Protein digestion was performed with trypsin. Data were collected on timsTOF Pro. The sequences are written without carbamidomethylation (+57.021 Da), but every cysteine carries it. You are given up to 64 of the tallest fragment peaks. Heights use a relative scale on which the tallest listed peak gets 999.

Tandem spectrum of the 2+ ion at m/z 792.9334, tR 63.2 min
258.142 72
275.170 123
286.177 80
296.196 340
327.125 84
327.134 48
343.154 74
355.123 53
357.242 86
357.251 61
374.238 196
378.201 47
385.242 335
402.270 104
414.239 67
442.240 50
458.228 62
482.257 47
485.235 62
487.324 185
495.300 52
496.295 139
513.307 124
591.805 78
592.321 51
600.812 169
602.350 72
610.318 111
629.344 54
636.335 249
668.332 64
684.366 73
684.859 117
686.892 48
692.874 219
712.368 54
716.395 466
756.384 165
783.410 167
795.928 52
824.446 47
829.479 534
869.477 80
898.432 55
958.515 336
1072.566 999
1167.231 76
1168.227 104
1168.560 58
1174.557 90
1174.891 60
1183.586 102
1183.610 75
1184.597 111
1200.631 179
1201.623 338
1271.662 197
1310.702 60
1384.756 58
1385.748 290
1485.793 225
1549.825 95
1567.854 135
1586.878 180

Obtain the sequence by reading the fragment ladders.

Neutral mass 1583.852 Da (precursor m/z 792.9334, 2+).

y series read C-terminus first; origin at water plus a proton (19.018):
y2 275.170: +256.152 = a gap consistent with K + Q
y3 374.238: +99.068 = V
y4 487.324: +113.086 = L/I
y5 602.350: +115.026 = D
y6 716.395: +114.045 = N
y7 829.479: +113.084 = L/I
y8 958.515: +129.036 = E
y9 1072.566: +114.051 = N
y10 1200.631: +128.065 = Q
y11 1271.662: +71.031 = A
y12 1384.756: +113.094 = L/I
y13 1485.793: +101.037 = T
What remains between the final y ion and the whole peptide (MH+)? 99.07 = V

Series: b; read from: N-terminus; start: a proton (1.007):
b? 385.242: +384.235 = residues not identified by this step
b? 513.307: +128.065 = Q
b? 756.384: +243.077 = a gap consistent with D + Q, or E + N
b? 869.477: +113.093 = L/I
b? 1310.702: +441.225 = residues not identified by this step
MH+ minus water minus the last b ion: 256.15 = a gap consistent with K + Q

So far the sequence reads VTLAQNELNDLV[gap 256.152], with masses in place of the unread parts. Each L may be isoleucine.

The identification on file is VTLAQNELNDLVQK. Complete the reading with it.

256.152 = QK (calculated 256.154)
Total: 1583.852 Da calculated, 1583.852 Da from the precursor.

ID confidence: almost certain, 99%
Fragment assignments:
- 258.14: y_2-NH3
- 275.17: y_2
- 286.18: int(TLA)
- 296.20: b_3-H2O
- 357.25: a_4
- 374.24: y_3
- 385.24: b_4
- 414.24: int(TLAQ)
- 485.24: int(QNEL)
- 487.32: y_4
- 495.30: b_5-H2O
- 513.31: b_5
- 591.81: y_10-H2O 2+
- 600.81: y_10 2+
- 602.35: y_5
- 610.32: b_6-NH3
- 636.34: y_11 2+
- 684.37: y_12-NH3 2+
- 692.87: y_12 2+
- 716.40: y_6
- 756.38: b_7
- 829.48: y_7
- 869.48: b_8
- 958.52: y_8
- 1072.57: y_9
- 1183.59: y_10-NH3
- 1184.60: y_10-NH3 iso1
- 1200.63: y_10
- 1271.66: y_11
- 1310.70: b_12
- 1384.76: y_12
- 1485.79: y_13